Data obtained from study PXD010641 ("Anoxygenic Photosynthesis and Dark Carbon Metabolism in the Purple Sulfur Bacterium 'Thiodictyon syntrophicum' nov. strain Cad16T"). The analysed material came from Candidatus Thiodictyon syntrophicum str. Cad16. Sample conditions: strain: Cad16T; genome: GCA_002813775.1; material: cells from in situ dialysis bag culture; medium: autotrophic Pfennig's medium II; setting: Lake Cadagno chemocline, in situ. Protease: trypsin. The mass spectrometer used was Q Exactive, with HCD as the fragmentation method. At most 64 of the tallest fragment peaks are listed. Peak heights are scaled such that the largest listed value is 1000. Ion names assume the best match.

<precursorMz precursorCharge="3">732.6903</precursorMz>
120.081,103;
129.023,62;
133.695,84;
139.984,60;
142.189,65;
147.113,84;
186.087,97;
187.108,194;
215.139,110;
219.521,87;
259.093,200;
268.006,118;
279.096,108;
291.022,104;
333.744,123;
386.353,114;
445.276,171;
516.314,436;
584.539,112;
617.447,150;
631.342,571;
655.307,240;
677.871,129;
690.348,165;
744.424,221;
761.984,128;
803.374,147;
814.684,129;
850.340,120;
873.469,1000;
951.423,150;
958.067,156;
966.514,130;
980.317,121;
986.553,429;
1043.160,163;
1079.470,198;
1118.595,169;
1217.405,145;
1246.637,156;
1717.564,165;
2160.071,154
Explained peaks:
y1	147.113
y4	445.276
y5	516.314
y6	631.342
y7	744.424
y8	873.469
y9	986.553
y11	1246.637
b6	690.348
b9	1079.470
b7-H2O	803.374
int(GQ)	186.087
int(LT)	215.139
int(EE)	259.093
F immonium	120.081
Call: QEFLTAMEEMLELDAGQLK [secure]
Chemical formula: C95H154N22O33S2 | Monoisotopic mass: 2195.0490 Da | Cleavages seen: 10 of 18 | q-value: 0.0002 | Protein match: Carrier domain-containing protein (THSYN_22965, A0A2K8UD89) | Protein positions: 4-22 | Precursor neutral mass: 2195.049 Da | Residues whose order the peaks leave open: Q1-A6, M7-E8, G16-L18